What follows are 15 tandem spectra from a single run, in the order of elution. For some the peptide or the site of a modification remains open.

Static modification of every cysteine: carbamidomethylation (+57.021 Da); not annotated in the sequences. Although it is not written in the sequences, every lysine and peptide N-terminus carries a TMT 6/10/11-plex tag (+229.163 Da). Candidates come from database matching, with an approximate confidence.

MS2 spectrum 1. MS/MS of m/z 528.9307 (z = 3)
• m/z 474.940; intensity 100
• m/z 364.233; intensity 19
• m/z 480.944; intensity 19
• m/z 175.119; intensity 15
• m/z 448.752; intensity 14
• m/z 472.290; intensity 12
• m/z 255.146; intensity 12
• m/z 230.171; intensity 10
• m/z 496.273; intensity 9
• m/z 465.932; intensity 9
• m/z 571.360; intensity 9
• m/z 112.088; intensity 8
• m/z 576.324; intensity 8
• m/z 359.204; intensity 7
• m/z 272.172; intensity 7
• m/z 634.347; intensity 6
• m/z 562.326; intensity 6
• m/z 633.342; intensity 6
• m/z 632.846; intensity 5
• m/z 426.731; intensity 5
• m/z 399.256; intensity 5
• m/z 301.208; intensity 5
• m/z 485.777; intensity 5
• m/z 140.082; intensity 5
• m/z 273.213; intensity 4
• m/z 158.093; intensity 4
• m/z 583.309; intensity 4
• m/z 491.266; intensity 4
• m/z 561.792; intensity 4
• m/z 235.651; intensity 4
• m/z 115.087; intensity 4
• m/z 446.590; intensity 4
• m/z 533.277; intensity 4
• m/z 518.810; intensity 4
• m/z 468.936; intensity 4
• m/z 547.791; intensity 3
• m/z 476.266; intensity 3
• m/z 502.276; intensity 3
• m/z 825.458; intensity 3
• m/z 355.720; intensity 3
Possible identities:
1. AM[+15.9949]S[+79.9663]QDRVLSPR	99%
Calculated mass: 1583.7694 Da
Precursor neutral mass: 1583.770 Da
Assignments:
mz,ion
112.09,imm. R-NH3
158.09,y1-NH3
175.12,y1
230.17,cleaved tag
255.15,y2-NH3
272.17,y2
273.21,a1
301.21,b1
355.72,y6-NH3++
359.20,y3
364.23,y6++
472.29,y4
485.78,y8++
496.27,prec-H3PO4+++
571.36,y5
825.46,y7-NH3

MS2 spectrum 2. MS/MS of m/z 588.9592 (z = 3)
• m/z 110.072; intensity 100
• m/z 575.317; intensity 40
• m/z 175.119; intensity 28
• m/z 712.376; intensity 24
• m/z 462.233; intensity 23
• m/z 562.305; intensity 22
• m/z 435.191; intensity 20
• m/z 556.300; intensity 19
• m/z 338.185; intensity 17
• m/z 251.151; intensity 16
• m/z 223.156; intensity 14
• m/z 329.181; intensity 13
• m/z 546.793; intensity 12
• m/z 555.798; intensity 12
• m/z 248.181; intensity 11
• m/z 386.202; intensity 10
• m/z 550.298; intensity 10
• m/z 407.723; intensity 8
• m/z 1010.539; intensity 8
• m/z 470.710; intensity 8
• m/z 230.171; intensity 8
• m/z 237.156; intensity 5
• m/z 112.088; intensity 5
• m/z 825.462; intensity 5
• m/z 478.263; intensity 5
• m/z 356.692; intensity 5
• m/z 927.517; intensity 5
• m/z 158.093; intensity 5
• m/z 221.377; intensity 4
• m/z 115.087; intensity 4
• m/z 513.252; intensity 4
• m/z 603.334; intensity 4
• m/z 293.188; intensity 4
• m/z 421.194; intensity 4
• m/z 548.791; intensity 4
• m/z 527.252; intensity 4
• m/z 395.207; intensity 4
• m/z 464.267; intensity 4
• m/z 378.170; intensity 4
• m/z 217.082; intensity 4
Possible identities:
1. SRS[+79.9663]DNALHLASER	75%
2. S[+79.9663]RSDNALHLASER	20%
The fragments leave the site open.
Precursor neutral mass: 1763.856 Da
Assignments for the first candidate:
mz,ion
110.07,imm. H
112.09,imm. R-NH3
158.09,y1-NH3
175.12,y1
217.08,internal SE
223.16,internal LH-CO
230.17,cleaved tag
237.16,b2++
251.15,internal LH
329.18,b4-H3PO4++
356.69,y6++
378.17,b4++
386.20,b5-H3PO4++
435.19,b5++
462.23,y4
470.71,b6++
478.26,b7-H3PO4++
527.25,b7++
546.79,b8-H3PO4++
556.30,prec-H3PO4+++
575.32,y5
603.33,b9-H3PO4++
712.38,y6
825.46,y7
1010.54,y9

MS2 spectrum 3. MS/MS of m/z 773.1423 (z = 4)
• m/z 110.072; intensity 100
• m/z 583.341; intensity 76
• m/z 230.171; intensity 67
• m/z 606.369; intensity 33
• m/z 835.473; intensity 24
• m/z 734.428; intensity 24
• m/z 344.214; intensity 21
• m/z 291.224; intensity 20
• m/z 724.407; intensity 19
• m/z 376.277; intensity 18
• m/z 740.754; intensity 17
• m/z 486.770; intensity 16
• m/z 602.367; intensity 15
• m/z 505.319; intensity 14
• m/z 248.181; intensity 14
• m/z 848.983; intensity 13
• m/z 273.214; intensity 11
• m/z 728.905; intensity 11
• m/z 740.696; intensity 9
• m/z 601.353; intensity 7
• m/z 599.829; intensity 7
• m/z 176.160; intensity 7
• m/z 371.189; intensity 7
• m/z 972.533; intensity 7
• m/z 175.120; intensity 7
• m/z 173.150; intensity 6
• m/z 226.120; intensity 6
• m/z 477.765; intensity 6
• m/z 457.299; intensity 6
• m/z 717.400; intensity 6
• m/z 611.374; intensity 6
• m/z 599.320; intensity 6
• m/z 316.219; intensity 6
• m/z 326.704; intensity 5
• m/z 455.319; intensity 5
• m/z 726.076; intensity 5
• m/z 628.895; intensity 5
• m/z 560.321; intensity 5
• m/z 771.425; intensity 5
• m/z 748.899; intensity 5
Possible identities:
1. NLGSPPKS[+79.9663]PTHAS[+79.9663]PQHTQTEK	65%
2. NLGS[+79.9663]PPKSPTHAS[+79.9663]PQHTQTEK	15%
3. NLGSPPKS[+79.9663]PT[+79.9663]HASPQHTQTEK	10%
The fragments leave the site open.
Precursor neutral mass: 3088.540 Da
Assignments for the first candidate:
mz,ion
110.07,imm. H
226.12,internal PQ
230.17,cleaved tag
316.22,a1
344.21,b1
376.28,y1
455.32,internal PK
457.30,b2
477.77,y6-H2O++
486.77,y6++
505.32,y2
583.34,b4-H2O
599.32,y8++
601.35,b4
606.37,y3
611.37,b8-H3PO4++
717.40,y4-NH3
734.43,y4
835.47,y5
972.53,y6

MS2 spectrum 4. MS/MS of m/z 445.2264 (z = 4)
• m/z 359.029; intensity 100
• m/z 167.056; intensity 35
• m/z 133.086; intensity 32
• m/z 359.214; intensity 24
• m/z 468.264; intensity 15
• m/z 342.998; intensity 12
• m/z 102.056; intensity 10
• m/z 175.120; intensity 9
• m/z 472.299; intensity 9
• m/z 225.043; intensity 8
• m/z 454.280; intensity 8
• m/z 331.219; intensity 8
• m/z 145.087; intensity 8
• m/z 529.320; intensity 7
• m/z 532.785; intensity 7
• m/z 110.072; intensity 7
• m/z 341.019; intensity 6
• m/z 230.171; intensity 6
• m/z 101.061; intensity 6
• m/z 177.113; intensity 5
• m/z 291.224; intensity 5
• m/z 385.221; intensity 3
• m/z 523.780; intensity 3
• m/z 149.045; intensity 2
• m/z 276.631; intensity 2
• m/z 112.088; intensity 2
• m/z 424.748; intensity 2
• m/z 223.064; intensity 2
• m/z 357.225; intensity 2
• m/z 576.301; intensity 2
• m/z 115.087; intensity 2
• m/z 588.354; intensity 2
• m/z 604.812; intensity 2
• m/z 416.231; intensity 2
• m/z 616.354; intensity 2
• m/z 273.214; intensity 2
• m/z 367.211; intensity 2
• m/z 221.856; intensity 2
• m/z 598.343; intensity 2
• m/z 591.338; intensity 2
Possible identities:
1. ELGSESTRHPS[+79.9663]LR	99%
Calculated mass: 1776.8723 Da
Precursor neutral mass: 1776.876 Da
Assignments:
mz,ion
102.06,imm. E
110.07,imm. H
112.09,imm. R-NH3
175.12,y1
230.17,cleaved tag
276.63,y4++
331.22,a1
357.23,y3-H3PO4
359.21,b1
424.75,y7-H3PO4++
468.26,y8-H3PO4++
472.30,b2
529.32,b3
532.79,y9-H3PO4++
576.30,y10-H3PO4++
588.35,a4
591.34,y5-H3PO4
598.34,b4-H2O
604.81,b9-H2O++
616.35,b4

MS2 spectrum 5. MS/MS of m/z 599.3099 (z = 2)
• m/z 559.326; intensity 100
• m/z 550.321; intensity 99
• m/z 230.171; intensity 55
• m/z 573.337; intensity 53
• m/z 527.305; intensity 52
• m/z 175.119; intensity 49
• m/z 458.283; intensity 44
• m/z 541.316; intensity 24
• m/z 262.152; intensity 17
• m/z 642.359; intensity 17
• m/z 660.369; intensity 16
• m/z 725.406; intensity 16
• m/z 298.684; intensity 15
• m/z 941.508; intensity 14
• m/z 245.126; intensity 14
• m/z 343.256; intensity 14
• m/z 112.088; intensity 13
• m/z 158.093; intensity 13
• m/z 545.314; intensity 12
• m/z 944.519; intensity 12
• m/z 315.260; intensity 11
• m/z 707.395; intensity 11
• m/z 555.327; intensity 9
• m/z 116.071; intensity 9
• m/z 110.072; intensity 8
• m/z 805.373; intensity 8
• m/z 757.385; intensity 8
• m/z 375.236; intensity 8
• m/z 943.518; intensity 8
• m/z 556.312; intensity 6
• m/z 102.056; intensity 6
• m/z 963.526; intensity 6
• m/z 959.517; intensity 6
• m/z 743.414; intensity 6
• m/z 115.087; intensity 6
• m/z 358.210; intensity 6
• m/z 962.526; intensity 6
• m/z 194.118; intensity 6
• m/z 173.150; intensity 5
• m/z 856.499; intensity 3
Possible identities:
1. LDS[+79.9663]PTLSR	99%
Calculated mass: 1196.6005 Da
Precursor neutral mass: 1196.605 Da
Assignments:
mz,ion
112.09,imm. R-NH3
158.09,y1-NH3
175.12,y1
230.17,cleaved tag
245.13,y2-NH3
262.15,y2
315.26,a1
343.26,b1
358.21,y3-NH3
375.24,y3
458.28,b2
527.31,b3-H3PO4
550.32,prec-H3PO4++
555.33,y5-H2O
556.31,y5-NH3
573.34,y5
642.36,y6-H3PO4
725.41,b5-H3PO4
757.39,y7-H3PO4
805.37,b5-H2O

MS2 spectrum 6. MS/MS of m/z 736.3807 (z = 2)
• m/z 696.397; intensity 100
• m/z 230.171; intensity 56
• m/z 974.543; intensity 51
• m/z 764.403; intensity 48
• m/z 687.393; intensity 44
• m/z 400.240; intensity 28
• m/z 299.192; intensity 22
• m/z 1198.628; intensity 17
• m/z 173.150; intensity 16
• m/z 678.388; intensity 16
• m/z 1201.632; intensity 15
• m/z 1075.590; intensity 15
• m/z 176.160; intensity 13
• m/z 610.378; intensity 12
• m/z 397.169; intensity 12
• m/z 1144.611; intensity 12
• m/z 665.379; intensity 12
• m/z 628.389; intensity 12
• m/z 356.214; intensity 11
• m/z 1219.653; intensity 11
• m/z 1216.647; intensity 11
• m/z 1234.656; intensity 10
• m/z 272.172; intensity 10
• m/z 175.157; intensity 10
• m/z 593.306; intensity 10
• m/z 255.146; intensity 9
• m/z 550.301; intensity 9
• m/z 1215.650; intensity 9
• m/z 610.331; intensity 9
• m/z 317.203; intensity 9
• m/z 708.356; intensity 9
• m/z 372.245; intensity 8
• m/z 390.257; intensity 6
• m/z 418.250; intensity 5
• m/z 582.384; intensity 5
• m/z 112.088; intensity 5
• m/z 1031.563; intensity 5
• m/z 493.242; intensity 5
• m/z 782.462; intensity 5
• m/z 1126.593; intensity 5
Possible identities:
1. S[+79.9663]TPLPGPPGSPR	90%
Calculated mass: 1470.7435 Da
Precursor neutral mass: 1470.747 Da
Assignments:
mz,ion
112.09,imm. R-NH3
230.17,cleaved tag
255.15,y2-NH3
272.17,y2
397.17,b1
400.24,b2-H3PO4
493.24,internal PGPPGS
593.31,y6-NH3
610.33,y6
610.38,b4-H3PO4
687.39,prec-H3PO4++
708.36,b4
764.40,y8
974.54,y10
1075.59,y11

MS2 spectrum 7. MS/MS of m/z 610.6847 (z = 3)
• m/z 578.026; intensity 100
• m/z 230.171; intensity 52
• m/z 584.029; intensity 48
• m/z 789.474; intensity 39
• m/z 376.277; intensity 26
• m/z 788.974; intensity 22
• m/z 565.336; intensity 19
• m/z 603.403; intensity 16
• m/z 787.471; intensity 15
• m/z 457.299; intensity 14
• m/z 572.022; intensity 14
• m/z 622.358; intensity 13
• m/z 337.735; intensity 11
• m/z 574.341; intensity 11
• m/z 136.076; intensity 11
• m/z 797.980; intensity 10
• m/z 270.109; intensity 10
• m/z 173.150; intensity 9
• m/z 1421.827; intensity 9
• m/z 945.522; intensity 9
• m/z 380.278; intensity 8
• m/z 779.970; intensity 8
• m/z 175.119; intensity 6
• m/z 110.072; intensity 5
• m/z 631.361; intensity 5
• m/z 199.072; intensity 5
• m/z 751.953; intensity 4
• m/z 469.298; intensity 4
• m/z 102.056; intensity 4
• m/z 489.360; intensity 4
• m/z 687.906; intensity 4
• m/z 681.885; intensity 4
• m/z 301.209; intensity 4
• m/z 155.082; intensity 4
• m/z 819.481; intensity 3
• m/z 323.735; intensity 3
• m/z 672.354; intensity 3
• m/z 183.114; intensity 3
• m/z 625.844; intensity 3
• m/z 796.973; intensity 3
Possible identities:
1. SKIGS[+79.9663]TDNIK	98%
Calculated mass: 1829.0268 Da
Precursor neutral mass: 1829.032 Da
Assignments:
mz,ion
230.17,cleaved tag
337.74,b2++
376.28,y1
457.30,b5-H3PO4++
489.36,y2
565.34,b7-H3PO4++
578.03,prec-H3PO4+++
603.40,y3
622.36,b8-H3PO4++
819.48,y5
945.52,y7-H3PO4

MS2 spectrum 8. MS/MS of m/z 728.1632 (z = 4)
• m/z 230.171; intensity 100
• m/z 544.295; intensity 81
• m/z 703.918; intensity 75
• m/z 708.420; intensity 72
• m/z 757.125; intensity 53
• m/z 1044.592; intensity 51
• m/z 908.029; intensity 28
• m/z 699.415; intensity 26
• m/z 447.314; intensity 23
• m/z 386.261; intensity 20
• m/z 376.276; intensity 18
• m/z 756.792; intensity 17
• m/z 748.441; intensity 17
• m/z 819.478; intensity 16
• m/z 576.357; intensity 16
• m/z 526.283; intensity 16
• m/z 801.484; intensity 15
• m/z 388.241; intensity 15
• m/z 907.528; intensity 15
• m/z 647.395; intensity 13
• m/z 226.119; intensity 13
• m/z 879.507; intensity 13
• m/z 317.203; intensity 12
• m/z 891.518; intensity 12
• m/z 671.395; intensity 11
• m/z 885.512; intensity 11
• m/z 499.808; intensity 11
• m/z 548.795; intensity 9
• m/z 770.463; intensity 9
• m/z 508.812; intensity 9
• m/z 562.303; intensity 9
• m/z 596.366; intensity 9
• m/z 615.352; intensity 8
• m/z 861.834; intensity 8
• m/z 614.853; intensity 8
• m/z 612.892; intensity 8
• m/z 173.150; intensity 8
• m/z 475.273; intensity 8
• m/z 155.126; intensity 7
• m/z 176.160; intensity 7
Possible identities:
1. SASS[+79.9663]PKPDTKVPQATAEAK	95%
Calculated mass: 2908.6082 Da
Precursor neutral mass: 2908.624 Da
Assignments:
mz,ion
230.17,cleaved tag
317.20,b1
376.28,y1
388.24,b2
447.31,y2
475.27,b3
499.81,b6-H3PO4++
544.30,b4-H3PO4
548.80,b6++
576.36,y3
647.40,y4
671.40,internal KPDT
748.44,y5
756.79,y15+++
770.46,internal PDTKV
801.48,y11++
819.48,y6
907.53,y13++
908.03,y13++ 13C
1044.59,y8

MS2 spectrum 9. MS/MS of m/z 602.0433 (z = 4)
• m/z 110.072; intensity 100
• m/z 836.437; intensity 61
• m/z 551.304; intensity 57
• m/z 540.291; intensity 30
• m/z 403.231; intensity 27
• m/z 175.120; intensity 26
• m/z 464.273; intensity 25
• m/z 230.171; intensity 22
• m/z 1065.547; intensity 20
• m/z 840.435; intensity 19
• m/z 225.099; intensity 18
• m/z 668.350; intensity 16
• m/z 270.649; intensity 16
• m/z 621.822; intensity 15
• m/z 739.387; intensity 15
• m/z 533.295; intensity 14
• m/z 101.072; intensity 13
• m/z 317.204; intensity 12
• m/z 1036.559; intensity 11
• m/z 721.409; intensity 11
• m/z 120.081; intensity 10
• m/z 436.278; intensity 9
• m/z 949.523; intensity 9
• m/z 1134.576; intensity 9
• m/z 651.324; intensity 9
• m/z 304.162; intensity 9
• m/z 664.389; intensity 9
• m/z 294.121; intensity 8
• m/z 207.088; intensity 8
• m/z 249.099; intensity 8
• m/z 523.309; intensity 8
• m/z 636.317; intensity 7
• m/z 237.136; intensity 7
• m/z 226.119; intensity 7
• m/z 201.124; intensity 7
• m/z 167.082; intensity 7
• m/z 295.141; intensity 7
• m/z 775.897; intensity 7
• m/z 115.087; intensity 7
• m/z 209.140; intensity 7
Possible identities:
1. SFSLGDLSHS[+79.9663]PQTAQHVER	99%
Calculated mass: 2404.1375 Da
Precursor neutral mass: 2404.144 Da
Assignments:
mz,ion
101.07,imm. Q
110.07,imm. H
120.08,imm. F
175.12,y1
201.12,internal SL
207.09,internal SH-H2O
209.14,internal HV-CO
225.10,internal SH
226.12,internal PQ
230.17,cleaved tag
237.14,internal HV
270.65,y4++
304.16,y2
317.20,b1
403.23,y3
436.28,a2
464.27,b2
523.31,a3
533.30,b3-H2O
540.29,y4
551.30,b3
621.82,b10-H3PO4++
636.32,y11-H3PO4++
651.32,y5-NH3
664.39,b4
668.35,y5
721.41,b5
739.39,y6
836.44,b6
840.44,y7
949.52,b7
1036.56,b8
1065.55,y9
1134.58,y10-H3PO4

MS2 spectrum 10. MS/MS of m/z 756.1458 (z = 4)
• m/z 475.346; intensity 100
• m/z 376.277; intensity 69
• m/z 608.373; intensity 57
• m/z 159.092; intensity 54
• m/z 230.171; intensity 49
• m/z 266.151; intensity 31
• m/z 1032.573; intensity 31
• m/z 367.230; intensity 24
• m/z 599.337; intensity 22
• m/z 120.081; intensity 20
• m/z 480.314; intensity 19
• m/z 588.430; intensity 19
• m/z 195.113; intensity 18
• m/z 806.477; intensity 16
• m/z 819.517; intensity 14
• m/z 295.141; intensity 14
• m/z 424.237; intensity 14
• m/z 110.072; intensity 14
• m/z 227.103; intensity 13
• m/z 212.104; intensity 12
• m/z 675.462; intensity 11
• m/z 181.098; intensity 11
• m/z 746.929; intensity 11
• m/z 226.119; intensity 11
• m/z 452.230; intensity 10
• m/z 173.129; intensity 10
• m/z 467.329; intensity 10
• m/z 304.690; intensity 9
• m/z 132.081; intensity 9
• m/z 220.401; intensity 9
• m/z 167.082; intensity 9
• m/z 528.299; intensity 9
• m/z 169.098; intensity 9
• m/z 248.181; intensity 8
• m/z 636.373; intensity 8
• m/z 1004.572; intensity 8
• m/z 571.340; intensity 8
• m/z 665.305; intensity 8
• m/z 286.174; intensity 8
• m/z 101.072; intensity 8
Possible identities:
1. HLQPTPEPQS[+79.9663]PTEPPAWGSSIVK	80%
2. HLQPTPEPQSPT[+79.9663]EPPAWGSSIVK	10%
The fragments leave the site open.
Precursor neutral mass: 3020.554 Da
Assignments for the first candidate:
mz,ion
101.07,imm. Q
110.07,imm. H
159.09,imm. W
169.10,internal PA
195.11,internal PP
226.12,internal QP
227.10,internal PE
230.17,cleaved tag
266.15,internal PPA
304.69,b3++
367.23,b1
376.28,y1
452.23,internal PPAW
475.35,y2
480.31,b2
588.43,y3
608.37,b3
675.46,y4
806.48,b5
819.52,y6
1004.57,a7
1032.57,b7

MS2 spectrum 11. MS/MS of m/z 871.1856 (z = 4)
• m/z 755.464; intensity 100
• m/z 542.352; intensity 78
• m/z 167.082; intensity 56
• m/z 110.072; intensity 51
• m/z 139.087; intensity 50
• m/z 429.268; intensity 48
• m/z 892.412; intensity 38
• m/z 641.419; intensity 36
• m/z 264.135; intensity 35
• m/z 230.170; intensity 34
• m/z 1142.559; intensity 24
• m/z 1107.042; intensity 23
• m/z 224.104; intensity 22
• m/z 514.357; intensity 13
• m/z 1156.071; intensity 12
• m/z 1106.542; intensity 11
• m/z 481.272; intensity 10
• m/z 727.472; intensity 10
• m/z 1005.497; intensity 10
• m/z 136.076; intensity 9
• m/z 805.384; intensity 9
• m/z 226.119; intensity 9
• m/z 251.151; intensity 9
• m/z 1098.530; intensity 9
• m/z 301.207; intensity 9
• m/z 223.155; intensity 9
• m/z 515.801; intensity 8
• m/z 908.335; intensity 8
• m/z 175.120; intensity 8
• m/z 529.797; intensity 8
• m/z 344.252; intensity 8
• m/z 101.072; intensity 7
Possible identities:
1. AAGLVNPGS[+79.9663]PPPPTQQNQYIHISSSPQSSGR	80%
2. AAGLVNPGSPPPPTQQNQY[+79.9663]IHISSSPQSSGR	10%
The fragments leave the site open.
Precursor neutral mass: 3480.713 Da
Assignments for the first candidate:
mz,ion
101.07,imm. Q
110.07,imm. H
136.08,imm. Y
175.12,y1
223.16,internal IH-CO
226.12,internal PQ
230.17,cleaved tag
251.15,internal IH
301.21,b1
344.25,a2
429.27,b3
514.36,a4
542.35,b4
641.42,b5
727.47,a6
755.46,b6
805.38,y8
892.41,y9
1005.50,y10
1106.54,y20++
1107.04,y20++ 13C
1142.56,y11

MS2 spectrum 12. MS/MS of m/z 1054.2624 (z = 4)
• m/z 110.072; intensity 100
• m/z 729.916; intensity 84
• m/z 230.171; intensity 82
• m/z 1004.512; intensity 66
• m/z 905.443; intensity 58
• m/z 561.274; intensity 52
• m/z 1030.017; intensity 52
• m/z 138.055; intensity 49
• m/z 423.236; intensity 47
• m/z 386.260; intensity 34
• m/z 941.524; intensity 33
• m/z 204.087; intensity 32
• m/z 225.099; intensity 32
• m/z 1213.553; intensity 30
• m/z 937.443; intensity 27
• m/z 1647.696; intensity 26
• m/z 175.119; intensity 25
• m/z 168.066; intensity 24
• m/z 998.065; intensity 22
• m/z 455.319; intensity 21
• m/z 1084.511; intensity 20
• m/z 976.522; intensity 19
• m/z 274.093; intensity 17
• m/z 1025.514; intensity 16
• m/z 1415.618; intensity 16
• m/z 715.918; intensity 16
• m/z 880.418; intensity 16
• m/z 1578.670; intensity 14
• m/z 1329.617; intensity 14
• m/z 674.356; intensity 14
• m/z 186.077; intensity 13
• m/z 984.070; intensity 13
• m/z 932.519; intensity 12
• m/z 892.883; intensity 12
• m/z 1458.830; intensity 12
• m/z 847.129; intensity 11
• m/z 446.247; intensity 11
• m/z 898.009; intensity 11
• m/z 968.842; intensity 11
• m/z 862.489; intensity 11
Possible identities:
1. SEDLSSGVPKPPAASILHSHS[+79.9663]YSDEFGPSGTDFTR	95%
Calculated mass: 4213.0047 Da
Precursor neutral mass: 4213.020 Da
Assignments:
mz,ion
110.07,imm. H
175.12,y1
225.10,internal HS
230.17,cleaved tag
423.24,y3
446.25,b2
455.32,internal PK
561.27,b3
674.36,b4
729.92,b10++
862.49,b13++
880.42,y8
892.88,y16-H3PO4++
898.01,b14++
905.44,b7
932.52,b15-H2O++
937.44,y9
941.52,b15++
976.52,a8
998.07,b16++
1004.51,b8
1084.51,y10
1213.55,y11
1329.62,y25-H3PO4++
1415.62,y13
1458.83,b10
1578.67,y14
1647.70,y15-H3PO4

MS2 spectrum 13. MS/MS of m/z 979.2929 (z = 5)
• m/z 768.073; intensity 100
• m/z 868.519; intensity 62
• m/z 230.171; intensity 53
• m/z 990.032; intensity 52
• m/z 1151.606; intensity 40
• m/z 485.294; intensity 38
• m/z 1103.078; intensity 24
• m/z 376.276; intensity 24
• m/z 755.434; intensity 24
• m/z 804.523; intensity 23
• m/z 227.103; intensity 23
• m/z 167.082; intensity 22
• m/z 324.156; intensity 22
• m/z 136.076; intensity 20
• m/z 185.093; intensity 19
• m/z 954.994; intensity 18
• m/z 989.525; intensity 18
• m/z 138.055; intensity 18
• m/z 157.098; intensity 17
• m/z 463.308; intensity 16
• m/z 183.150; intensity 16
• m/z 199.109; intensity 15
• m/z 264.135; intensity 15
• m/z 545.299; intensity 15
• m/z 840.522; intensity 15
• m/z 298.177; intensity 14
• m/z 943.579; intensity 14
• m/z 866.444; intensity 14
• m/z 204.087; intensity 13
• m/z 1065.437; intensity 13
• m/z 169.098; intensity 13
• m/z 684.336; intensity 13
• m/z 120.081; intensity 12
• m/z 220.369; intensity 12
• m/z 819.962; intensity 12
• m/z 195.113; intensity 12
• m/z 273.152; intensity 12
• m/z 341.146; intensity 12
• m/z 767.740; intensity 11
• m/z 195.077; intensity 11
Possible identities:
1. APM[+15.9949]PLLPS[+79.9663]PPPPEPESSEDPISPPEPQDLSSSICKEEK	40%
2. APM[+15.9949]PLLPSPPPPEPESSEDPIS[+79.9663]PPEPQDLSSSICKEEK	10%
The fragments leave the site open.
Precursor neutral mass: 4891.428 Da
Assignments for the first candidate:
mz,ion
230.17,cleaved tag
298.18,internal PIS
324.16,internal PPE
341.15,internal PQD
376.28,y1
545.30,b3
755.43,b5
768.07,y16+++
804.52,b6-CH4SO
819.96,y10++
840.52,a6
868.52,b6
990.03,y13++
1103.08,y15++
1151.61,y16++

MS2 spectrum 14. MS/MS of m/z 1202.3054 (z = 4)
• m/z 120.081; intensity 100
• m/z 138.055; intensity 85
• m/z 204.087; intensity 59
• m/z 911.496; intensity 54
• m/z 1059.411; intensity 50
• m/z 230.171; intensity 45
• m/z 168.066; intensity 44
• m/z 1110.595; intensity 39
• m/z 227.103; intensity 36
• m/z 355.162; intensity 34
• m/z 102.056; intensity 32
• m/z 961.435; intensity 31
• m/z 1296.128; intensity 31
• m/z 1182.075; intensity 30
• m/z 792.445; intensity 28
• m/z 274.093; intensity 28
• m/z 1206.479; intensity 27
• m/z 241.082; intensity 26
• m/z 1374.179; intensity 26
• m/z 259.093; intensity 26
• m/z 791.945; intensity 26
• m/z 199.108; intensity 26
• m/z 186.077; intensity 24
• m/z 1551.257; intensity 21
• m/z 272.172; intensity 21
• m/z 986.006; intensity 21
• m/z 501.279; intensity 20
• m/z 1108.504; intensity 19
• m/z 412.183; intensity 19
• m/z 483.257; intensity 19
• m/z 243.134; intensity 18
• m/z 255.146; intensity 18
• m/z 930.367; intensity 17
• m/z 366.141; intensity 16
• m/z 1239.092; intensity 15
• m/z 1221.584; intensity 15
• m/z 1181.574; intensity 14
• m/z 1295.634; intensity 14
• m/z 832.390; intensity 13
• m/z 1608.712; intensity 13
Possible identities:
1. TS[+79.9663]ESSEEFLEEEPEQGVIDFEDESGDKDAQPALETQPR	35%
2. TSES[+79.9663]SEEFLEEEPEQGVIDFEDESGDKDAQPALETQPR	25%
3. T[+79.9663]SESSEEFLEEEPEQGVIDFEDESGDKDAQPALETQPR	15%
4. TSESS[+79.9663]EEFLEEEPEQGVIDFEDESGDKDAQPALETQPR	10%
The fragments leave the site open.
Precursor neutral mass: 4805.192 Da
Assignments for the first candidate:
mz,ion
102.06,imm. E
120.08,imm. F
199.11,internal EP-CO
227.10,internal EP
230.17,cleaved tag
241.08,internal EE-H2O
243.13,internal LE
255.15,y2-NH3
259.09,internal EE
272.17,y2
355.16,internal PEQ
412.18,internal PEQG
501.28,y4
791.95,y12++
792.45,y12++ 13C
832.39,b6-H3PO4
911.50,y8
930.37,b6
961.44,b7-H3PO4
986.01,y16++
1059.41,b7
1108.50,b8-H3PO4
1110.60,y10
1181.57,y19++
1182.08,y19++ 13C
1206.48,b8
1221.58,b9-H3PO4
1239.09,y20++
1295.63,y21++
1296.13,y21++ 13C
1608.71,b12-H3PO4

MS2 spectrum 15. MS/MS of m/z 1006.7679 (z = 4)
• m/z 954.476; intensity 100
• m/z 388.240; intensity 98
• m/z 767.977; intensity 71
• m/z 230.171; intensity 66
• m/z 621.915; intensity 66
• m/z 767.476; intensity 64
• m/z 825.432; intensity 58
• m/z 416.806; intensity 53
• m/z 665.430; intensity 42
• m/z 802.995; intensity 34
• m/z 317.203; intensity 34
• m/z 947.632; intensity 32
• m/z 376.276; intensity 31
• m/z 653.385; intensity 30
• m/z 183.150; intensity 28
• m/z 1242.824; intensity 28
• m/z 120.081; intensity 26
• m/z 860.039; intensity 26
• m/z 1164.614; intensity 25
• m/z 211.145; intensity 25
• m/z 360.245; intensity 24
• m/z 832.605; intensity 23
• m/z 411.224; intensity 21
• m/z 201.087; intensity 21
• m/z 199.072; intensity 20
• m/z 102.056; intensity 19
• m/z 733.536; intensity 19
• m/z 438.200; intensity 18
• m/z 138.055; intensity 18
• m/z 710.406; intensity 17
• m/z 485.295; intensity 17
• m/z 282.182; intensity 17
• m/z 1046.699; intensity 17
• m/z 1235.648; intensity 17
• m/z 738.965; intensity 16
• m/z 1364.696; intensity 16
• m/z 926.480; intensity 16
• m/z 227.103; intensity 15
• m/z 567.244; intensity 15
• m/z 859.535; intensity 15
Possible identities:
1. SAPPAGDEPLAETESES[+79.9663]EAELAGFSPVVDVKK	40%
2. SAPPAGDEPLAETES[+79.9663]ESEAELAGFSPVVDVKK	40%
3. SAPPAGDEPLAET[+79.9663]ESESEAELAGFSPVVDVKK	15%
The fragments leave the site open.
Precursor neutral mass: 4023.042 Da
Assignments for the first candidate:
mz,ion
102.06,imm. E
120.08,imm. F
183.15,internal PL-CO
201.09,internal AE
211.15,internal PL
227.10,internal EP
230.17,cleaved tag
282.18,internal PLA
317.20,b1
360.25,a2
376.28,y1
388.24,b2
411.22,internal EPLA
416.81,y3++
438.20,internal PPAGD
485.30,b3
567.24,internal PPAGDE
621.92,y7++
653.39,b5
665.43,y8++
710.41,b6
733.54,y2
738.97,y9++
767.48,y10++
767.98,y10++ 13C
803.00,y11++
825.43,b7
832.61,y3
859.54,y12++
860.04,y12++ 13C
926.48,a8
947.63,y4
954.48,b8
1046.70,y5
1164.61,b10
1235.65,b11
1242.82,y7
1364.70,b12

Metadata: The biological material was derived from Mus musculus. Conditions of this sample: method: TMT labelled, phosphopeptide enrichment, LC-MS/MS. Digestion protease: trypsin. Frag. method: HCD.